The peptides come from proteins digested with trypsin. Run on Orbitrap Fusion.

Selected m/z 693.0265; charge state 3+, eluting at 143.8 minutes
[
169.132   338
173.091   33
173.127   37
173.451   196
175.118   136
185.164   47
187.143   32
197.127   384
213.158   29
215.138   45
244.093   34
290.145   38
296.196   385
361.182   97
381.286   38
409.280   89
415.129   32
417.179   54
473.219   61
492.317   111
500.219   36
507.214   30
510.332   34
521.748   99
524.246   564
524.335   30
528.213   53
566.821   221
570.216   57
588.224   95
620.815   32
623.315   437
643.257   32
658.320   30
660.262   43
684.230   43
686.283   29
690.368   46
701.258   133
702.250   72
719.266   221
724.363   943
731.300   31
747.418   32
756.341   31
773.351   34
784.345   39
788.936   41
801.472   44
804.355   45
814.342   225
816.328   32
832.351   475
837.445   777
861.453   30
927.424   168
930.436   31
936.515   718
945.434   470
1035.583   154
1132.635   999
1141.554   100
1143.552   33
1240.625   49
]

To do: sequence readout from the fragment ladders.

In neutral form, the 3+ precursor at m/z 693.0265 has a mass of 2076.058 Da.

Here is the y series, read from the C-terminus and starting from water plus a proton (19.018):
y1 175.118: +156.100 = R
y2 290.145: +115.027 = D
y3 361.182: +71.037 = A
y4 524.246: +163.064 = Y
y5 623.315: +99.069 = V
y6 724.363: +101.048 = T
y7 837.445: +113.082 = L/I
y8 936.515: +99.070 = V
y9 1035.583: +99.068 = V
y10 1132.635: +97.052 = P
Interval from the last y ion to the full peptide (MH+): 944.43 = an unread stretch

b fragments, read from the N-terminus, starting with one proton (1.007):
b2 173.091: +172.084 = possibly A + T (order not shown)
b(n) 588.224: +415.133 = an unread stretch
b(n) 719.266: +131.042 = M
b(n) 832.351: +113.085 = L/I
b(n) 945.434: +113.083 = L/I
b(n) 1141.554: +196.120 = possibly P + V (order not shown)
b(n) 1240.625: +99.071 = V

Combined: <gap 172.084><gap 415.133>MLLPVVLTVYADR. These steps give only the mass of each gap. Mass does not tell L from I, so L stands for either.

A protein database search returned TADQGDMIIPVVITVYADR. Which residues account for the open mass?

172.084 = TA (calculated 172.085)
415.133 = DQGD (calculated 415.134)
Calculated mass 2076.056 Da; observed 2076.058 Da.

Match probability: 99%
Ions assigned:
175.118 y1
290.145 y2
361.182 y3
524.246 y4
623.315 y5
724.363 y6
837.445 y7
936.515 y8
1035.583 y9
1132.635 y10
566.821 y10^2
173.091 b2
588.224 b6
719.266 b7
832.351 b8
945.434 b9
1141.554 b11
1240.625 b12
507.214 y4-NH3
570.216 b6-H2O
701.258 b7-H2O
814.342 b8-H2O
927.424 b9-H2O
804.355 a8
169.132 int(PV-CO)
185.164 int(VI-CO)
187.143 int(IT-CO)
197.127 int(PV)
213.158 int(VI)
215.138 int(IT)
244.093 int(DQ)
296.196 int(PVV)
409.280 int(IPVV)
417.179 int(GDMI)